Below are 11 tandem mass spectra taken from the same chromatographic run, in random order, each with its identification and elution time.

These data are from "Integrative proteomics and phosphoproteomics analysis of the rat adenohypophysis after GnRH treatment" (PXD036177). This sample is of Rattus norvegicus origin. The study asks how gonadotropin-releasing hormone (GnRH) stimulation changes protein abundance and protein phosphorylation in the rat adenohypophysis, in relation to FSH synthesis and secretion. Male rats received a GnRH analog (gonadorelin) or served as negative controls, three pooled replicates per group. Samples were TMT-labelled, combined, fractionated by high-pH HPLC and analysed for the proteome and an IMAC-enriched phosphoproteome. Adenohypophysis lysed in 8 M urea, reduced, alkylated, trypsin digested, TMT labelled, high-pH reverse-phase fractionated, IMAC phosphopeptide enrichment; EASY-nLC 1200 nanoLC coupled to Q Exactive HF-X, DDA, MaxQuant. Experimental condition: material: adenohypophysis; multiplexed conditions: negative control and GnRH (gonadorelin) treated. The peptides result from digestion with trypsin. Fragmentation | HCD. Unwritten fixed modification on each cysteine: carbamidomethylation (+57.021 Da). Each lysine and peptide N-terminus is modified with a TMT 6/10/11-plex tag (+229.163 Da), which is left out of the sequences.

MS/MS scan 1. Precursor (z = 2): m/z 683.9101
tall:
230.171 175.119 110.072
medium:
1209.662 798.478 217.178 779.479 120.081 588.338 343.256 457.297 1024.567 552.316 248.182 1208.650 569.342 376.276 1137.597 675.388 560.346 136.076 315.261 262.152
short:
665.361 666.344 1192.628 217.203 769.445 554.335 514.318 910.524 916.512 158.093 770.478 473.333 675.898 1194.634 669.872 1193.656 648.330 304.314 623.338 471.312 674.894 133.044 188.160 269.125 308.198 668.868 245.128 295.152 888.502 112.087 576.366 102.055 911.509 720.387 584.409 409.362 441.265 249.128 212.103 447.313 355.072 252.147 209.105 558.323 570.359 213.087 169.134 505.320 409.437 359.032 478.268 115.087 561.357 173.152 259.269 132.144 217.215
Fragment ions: 175.119 (y(1) +R), 262.152 (y(2) +S), 569.342 (y(5) +PPI), 779.479 (y(7) +PL), 910.524 (y(8) +M), 1024.567 (y(9) +N), 343.256 (b(1) +L), 457.297 (b(2) +N), 588.338 (b(3) +M), 798.478 (b(5) +PL), 158.093 (y(1)-NH3), 245.128 (y(2)-NH3), 552.316 (y(5)-NH3), 315.261 (a(1)), 560.346 (a(3)), 770.478 (a(5)), 308.198 (internal PLP), 112.087 (R-NH3 immonium), 230.171 (tag ion)
Rank 1: LNMPLPPISR (0.99)
Recorded at 46.8 min

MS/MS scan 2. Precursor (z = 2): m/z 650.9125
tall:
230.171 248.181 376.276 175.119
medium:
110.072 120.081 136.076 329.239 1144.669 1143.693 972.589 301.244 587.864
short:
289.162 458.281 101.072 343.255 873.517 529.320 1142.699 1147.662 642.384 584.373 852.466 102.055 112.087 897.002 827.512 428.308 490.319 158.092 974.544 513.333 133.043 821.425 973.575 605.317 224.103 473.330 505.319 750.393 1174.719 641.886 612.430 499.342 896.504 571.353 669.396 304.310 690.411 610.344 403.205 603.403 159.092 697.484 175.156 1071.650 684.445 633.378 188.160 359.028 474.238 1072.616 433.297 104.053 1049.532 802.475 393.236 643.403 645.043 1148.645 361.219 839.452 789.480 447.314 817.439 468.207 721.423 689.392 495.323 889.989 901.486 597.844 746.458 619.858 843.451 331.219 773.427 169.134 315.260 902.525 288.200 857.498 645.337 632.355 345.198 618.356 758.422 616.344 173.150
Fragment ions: 175.119 (y(1) +R), 361.219 (y(3) +SV), 689.392 (y(6) +SQL), 345.198 (y(6)^2), 802.475 (y(7) +L), 873.517 (y(8) +A), 972.589 (y(9) +V), 329.239 (b(1) +V), 428.308 (b(2) +V), 499.342 (b(3) +A), 612.430 (b(4) +L), 827.512 (b(6) +SQ), 158.092 (y(1)-NH3), 393.236 (y(7)-NH3^2), 301.244 (a(1)), 101.072 (Q immonium), 112.087 (R-NH3 immonium), 230.171 (tag ion)
Rank 1: VVALSQLSVR (0.99)
Recorded at 43.6 min

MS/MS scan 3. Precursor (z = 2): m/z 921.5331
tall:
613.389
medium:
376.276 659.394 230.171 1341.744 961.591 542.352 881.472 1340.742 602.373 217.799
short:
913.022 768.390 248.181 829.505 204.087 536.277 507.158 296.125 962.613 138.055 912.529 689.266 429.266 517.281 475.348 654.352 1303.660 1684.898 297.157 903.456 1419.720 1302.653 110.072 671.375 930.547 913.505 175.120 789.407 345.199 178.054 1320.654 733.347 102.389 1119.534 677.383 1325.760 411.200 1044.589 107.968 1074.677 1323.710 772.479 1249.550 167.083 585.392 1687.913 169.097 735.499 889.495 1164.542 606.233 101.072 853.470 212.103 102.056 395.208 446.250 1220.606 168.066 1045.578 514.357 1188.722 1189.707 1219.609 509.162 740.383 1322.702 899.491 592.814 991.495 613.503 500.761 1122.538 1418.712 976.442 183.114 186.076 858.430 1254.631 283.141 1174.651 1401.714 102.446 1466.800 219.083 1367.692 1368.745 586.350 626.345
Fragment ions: 376.276 (y(1) +K), 475.348 (y(2) +V), 735.499 (y(4) +FI), 961.591 (y(6) +PE), 1074.677 (y(7) +L), 1188.722 (y(8) +N), 1325.760 (y(9) +H), 345.199 (b(1) +D), 446.250 (b(2) +T), 517.281 (b(3) +A), 654.352 (b(4) +H), 768.390 (b(5) +N), 881.472 (b(6) +L), 1254.631 (b(9) +PEF), 1367.692 (b(10) +I), 1466.800 (b(11) +V), 586.350 (y(8)-NH3^2), 626.345 (a(4)), 853.470 (a(6)), 912.529 (precursor-H2O^2), 913.022 (precursor-NH3^2), 102.056 (E immonium), 110.072 (H immonium), 230.171 (tag ion)
Rank 1: DTAHNLPEFIVK (0.99)
Recorded at 42.3 min

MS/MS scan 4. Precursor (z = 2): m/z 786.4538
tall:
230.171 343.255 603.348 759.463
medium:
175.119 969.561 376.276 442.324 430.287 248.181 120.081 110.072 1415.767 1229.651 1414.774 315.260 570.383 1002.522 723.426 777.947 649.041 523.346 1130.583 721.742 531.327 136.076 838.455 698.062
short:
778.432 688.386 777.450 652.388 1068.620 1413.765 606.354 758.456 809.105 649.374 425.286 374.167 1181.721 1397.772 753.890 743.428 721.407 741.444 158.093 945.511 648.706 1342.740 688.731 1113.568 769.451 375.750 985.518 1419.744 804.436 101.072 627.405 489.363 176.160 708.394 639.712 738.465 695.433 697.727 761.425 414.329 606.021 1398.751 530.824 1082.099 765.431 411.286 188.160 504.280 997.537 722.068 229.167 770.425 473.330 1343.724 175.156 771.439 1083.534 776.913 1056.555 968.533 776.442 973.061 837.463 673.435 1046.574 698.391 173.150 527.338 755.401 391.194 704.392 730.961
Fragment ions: 175.119 (y(1) +R), 391.194 (y(3) +SE), 504.280 (y(4) +L), 603.348 (y(5) +V), 945.511 (y(9)), 1002.522 (y(10) +G), 1130.583 (y(11) +Q), 1229.651 (y(12) +V), 343.255 (b(1) +L), 442.324 (b(2) +V), 570.383 (b(3) +Q), 627.405 (b(4) +G), 741.444 (b(6) +GG), 969.561 (b(8) +LD), 1068.620 (b(9) +V), 1181.721 (b(10) +L), 158.093 (y(1)-NH3), 374.167 (y(3)-NH3), 315.260 (a(1)), 414.329 (a(2)), 777.450 (precursor-H2O^2), 777.947 (precursor-NH3^2), 101.072 (Q immonium), 230.171 (tag ion)
Rank 1: LVQGGGLDVLSER (0.99)
Recorded at 44.5 min

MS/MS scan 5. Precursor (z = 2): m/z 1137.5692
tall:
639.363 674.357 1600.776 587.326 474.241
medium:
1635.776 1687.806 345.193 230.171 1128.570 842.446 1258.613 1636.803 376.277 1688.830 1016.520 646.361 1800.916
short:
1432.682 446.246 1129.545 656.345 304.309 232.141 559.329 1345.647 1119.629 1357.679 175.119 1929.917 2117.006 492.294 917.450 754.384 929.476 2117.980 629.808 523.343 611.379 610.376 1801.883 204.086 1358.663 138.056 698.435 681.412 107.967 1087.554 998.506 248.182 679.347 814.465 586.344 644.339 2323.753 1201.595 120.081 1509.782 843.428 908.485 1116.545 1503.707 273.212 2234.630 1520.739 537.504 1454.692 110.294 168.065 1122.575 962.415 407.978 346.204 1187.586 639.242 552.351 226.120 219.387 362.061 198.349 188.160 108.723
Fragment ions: 175.119 (y(1) +R), 232.141 (y(2) +G), 492.294 (y(4) +FI), 639.363 (y(5) +F), 754.384 (y(6) +D), 917.450 (y(7) +Y), 1087.554 (y(9) +AV), 1201.595 (y(10) +N), 629.808 (y(11)^2 +G), 1345.647 (y(12) +S), 1432.682 (y(13) +S), 1503.707 (y(14) +A), 1600.776 (y(15) +P), 1687.806 (y(16) +S), 1800.916 (y(17) +L), 345.193 (b(1) +D), 474.241 (b(2) +E), 587.326 (b(3) +L), 674.357 (b(4) +S), 842.446 (b(6) +PA), 929.476 (b(7) +S), 1016.520 (b(8) +S), 1187.586 (b(10) +GN), 1258.613 (b(11) +A), 1357.679 (b(12) +V), 1520.739 (b(13) +Y), 1635.776 (b(14) +D), 1929.917 (b(16) +FF), 656.345 (b(4)-H2O), 998.506 (b(8)-H2O), 446.246 (a(2)), 559.329 (a(3)), 646.361 (a(4)), 1128.570 (precursor-H2O^2), 120.081 (F immonium), 230.171 (tag ion)
Rank 1: DELSPASSGNAVYDFFIGR (0.99)
Recorded at 50.8 min

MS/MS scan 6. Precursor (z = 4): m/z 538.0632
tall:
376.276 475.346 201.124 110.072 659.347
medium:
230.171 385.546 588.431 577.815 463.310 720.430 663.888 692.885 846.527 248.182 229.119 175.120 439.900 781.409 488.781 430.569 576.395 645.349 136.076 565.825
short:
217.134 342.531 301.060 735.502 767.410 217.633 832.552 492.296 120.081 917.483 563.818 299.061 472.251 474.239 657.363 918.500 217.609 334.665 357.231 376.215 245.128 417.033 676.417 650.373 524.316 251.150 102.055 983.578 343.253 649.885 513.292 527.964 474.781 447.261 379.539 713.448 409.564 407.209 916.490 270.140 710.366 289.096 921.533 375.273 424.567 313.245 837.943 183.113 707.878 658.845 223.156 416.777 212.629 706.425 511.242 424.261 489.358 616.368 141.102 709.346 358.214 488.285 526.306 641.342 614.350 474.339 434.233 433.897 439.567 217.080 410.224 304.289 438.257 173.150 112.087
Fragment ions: 376.276 (y(1) +K), 475.346 (y(2) +V), 588.431 (y(3) +L), 735.502 (y(4) +F), 832.552 (y(5) +P), 416.777 (y(5)^2), 212.629 (b(2)^2 +GH), 270.140 (b(3)^2 +D), 334.665 (b(4)^2 +E), 513.292 (b(5)^2 +K), 342.531 (b(5)^3), 577.815 (b(6)^2 +E), 385.546 (b(6)^3), 659.347 (b(7)^2 +Y), 439.900 (b(7)^3), 707.878 (b(8)^2 +P), 472.251 (b(8)^3), 781.409 (b(9)^2 +F), 837.943 (b(10)^2 +L), 217.134 (internal PF-CO), 245.128 (internal PF), 358.214 (internal PFL), 650.373 (internal KEY), 102.055 (E immonium), 110.072 (H immonium), 120.081 (F immonium), 136.076 (Y immonium), 230.171 (tag ion)
Rank 1: GHDEKEYPFLVK (0.99)
Recorded at 36.4 min

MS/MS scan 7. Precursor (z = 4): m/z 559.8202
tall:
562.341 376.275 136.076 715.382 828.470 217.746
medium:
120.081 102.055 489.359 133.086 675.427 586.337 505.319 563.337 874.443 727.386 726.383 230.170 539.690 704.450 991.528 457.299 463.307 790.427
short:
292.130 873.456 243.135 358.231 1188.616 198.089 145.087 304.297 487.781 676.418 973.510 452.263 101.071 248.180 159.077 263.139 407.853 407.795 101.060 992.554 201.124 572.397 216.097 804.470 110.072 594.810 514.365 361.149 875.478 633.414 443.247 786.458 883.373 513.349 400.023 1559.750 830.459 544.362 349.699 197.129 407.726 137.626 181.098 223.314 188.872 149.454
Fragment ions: 376.275 (y(1) +K), 505.319 (y(2) +E), 562.341 (y(3) +G), 675.427 (y(4) +L), 804.470 (y(5) +E), 358.231 (b(1) +Q), 457.299 (b(2) +V), 586.337 (b(3) +E), 715.382 (b(4) +E), 828.470 (b(5) +L), 991.528 (b(6) +Y), 786.458 (y(5)-H2O), 973.510 (b(6)-H2O), 1188.616 (b(8)-H2O), 198.089 (internal QS-H2O), 201.124 (internal SL), 216.097 (internal QS), 243.135 (internal EL), 292.130 (internal YQ), 101.071 (Q immonium), 102.055 (E immonium), 136.076 (Y immonium), 230.170 (tag ion)
Rank 1: QVEELYQSLLELGEK (0.99)
Recorded at 55.3 min

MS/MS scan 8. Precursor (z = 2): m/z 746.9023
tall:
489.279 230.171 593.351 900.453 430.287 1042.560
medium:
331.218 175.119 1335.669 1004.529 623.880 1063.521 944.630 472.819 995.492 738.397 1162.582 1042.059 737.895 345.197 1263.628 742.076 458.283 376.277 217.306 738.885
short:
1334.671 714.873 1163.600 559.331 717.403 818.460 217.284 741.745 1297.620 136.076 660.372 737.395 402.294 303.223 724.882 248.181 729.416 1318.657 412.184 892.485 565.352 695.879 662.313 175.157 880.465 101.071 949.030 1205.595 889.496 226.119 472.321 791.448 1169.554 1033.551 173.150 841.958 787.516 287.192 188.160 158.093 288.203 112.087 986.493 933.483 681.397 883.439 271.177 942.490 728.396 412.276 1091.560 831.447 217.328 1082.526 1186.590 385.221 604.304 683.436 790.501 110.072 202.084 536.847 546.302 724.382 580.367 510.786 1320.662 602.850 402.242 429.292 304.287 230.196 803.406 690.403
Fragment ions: 175.119 (y(1) +R), 288.203 (y(2) +L), 402.242 (y(3) +N), 489.279 (y(4) +S), 604.304 (y(5) +D), 803.406 (y(7) +QA), 900.453 (y(8) +P), 1063.521 (y(9) +Y), 1162.582 (y(10) +V), 331.218 (b(1) +T), 430.287 (b(2) +V), 593.351 (b(3) +Y), 690.403 (b(4) +P), 818.460 (b(5) +Q), 889.496 (b(6) +A), 1004.529 (b(7) +D), 1091.560 (b(8) +S), 1205.595 (b(9) +N), 158.093 (y(1)-NH3), 271.177 (y(2)-NH3), 385.221 (y(3)-NH3), 883.439 (y(8)-NH3), 412.276 (b(2)-H2O), 303.223 (a(1)), 402.294 (a(2)), 565.352 (a(3)), 737.895 (precursor-H2O^2), 738.397 (precursor-NH3^2), 202.084 (internal SN), 226.119 (internal PQ), 412.184 (internal PQAD), 101.071 (Q immonium), 112.087 (R-NH3 immonium), 136.076 (Y immonium), 230.171 (tag ion)
Rank 1: TVYPQADSNLR (0.99)
Likely co-fragmented peptide: DITTGYDSSQPNKK, 3+, precursor 747.75. Ions: 376.277 (y(1)), 458.283 (b(2)), 559.331 (b(3)), 660.372 (b(4)), 717.403 (b(5)), 880.465 (b(6)), 944.630 (y(4)), 995.492 (b(7)), 1082.526 (b(8)), 1169.554 (b(9))
Recorded at 25.0 min

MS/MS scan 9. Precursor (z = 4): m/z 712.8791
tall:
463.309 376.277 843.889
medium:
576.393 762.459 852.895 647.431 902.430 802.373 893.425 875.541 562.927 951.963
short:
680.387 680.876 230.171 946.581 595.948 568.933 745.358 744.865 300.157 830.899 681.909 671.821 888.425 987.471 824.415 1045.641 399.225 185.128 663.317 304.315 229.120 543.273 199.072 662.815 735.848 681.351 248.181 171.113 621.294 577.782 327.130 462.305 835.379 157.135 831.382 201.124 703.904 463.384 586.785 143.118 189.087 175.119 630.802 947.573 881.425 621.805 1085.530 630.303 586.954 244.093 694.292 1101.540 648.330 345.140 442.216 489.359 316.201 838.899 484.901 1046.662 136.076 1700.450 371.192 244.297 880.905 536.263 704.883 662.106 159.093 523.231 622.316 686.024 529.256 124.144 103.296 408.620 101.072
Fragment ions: 376.277 (y(1) +K), 463.309 (y(2) +S), 576.393 (y(3) +L), 647.431 (y(4) +A), 762.459 (y(5) +D), 875.541 (y(6) +L), 946.581 (y(7) +A), 1045.641 (y(8) +V), 1085.530 (b(8)), 543.273 (b(8)^2), 586.785 (b(9)^2 +S), 630.303 (b(10)^2 +S), 744.865 (b(12)^2 +TQ), 802.373 (b(13)^2 +D), 852.895 (b(14)^2 +T), 902.430 (b(15)^2 +V), 951.963 (b(16)^2 +V), 1101.540 (b(19)^2 +ALD), 577.782 (b(9)-H2O^2), 621.294 (b(10)-H2O^2), 671.821 (b(11)-H2O^2), 735.848 (b(12)-H2O^2), 843.889 (b(14)-H2O^2), 893.425 (b(15)-H2O^2), 143.118 (internal VA-CO), 157.135 (internal AL-CO), 171.113 (internal VA), 185.128 (internal AL), 189.087 (internal ST), 201.124 (internal TV), 229.120 (internal LD), 244.093 (internal QD), 300.157 (internal ALD), 327.130 (internal TQD-H2O), 345.140 (internal TQD), 371.192 (internal ALDA), 399.225 (internal VALD), 101.072 (Q immonium), 230.171 (tag ion), 630.802 (b(10)^2+i)
Rank 1: QQNSHGGFSSTQDTVVALDALSK (0.99)
Recorded at 44.0 min

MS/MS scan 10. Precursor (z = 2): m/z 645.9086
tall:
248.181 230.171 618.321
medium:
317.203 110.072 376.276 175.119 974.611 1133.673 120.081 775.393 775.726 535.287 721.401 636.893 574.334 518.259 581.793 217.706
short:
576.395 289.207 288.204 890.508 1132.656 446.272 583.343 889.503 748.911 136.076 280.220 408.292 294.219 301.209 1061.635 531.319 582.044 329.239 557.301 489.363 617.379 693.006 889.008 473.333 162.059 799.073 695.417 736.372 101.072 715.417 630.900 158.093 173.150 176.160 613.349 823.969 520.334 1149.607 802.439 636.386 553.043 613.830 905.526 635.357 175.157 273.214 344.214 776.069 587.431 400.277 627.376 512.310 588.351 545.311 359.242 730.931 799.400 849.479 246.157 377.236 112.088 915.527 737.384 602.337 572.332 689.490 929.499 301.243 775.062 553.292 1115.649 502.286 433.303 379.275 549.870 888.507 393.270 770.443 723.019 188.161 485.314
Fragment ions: 376.276 (y(1) +K), 489.363 (y(2) +L), 576.395 (y(3) +S), 974.611 (y(7)), 317.203 (b(1) +S), 602.337 (b(4) +PST), 715.417 (b(5) +I), 802.439 (b(6) +S), 915.527 (b(7) +L), 289.207 (a(1)), 636.893 (precursor-H2O^2), 230.171 (tag ion)
Rank 1: SPSTISLK (0.95)
Recorded at 32.4 min

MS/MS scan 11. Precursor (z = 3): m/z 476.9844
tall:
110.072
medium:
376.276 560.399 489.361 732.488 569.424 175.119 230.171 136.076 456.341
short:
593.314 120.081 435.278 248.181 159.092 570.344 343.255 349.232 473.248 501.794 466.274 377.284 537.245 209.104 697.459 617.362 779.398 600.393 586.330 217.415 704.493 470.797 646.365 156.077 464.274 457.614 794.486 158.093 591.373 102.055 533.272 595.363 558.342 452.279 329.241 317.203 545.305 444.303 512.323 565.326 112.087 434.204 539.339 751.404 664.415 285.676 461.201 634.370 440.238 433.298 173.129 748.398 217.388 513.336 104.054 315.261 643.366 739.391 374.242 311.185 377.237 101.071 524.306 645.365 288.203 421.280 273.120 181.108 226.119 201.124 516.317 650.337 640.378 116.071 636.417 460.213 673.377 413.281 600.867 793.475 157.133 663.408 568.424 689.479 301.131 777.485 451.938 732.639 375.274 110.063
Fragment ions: 376.276 (y(1) +K), 489.361 (y(2) +I), 560.399 (y(3) +A), 697.459 (y(4) +H), 349.232 (y(4)^2), 343.255 (b(1) +I), 456.341 (b(2) +L), 569.424 (b(3) +L), 732.488 (b(4) +Y), 435.278 (b(5)^2 +H), 470.797 (b(6)^2 +A), 315.261 (a(1)), 704.493 (a(4)), 181.108 (internal HA-CO), 209.104 (internal HA), 301.131 (internal YH), 110.072 (H immonium), 136.076 (Y immonium), 230.171 (tag ion)
Rank 1: ILLYHAIK (0.99)
Recorded at 42.3 min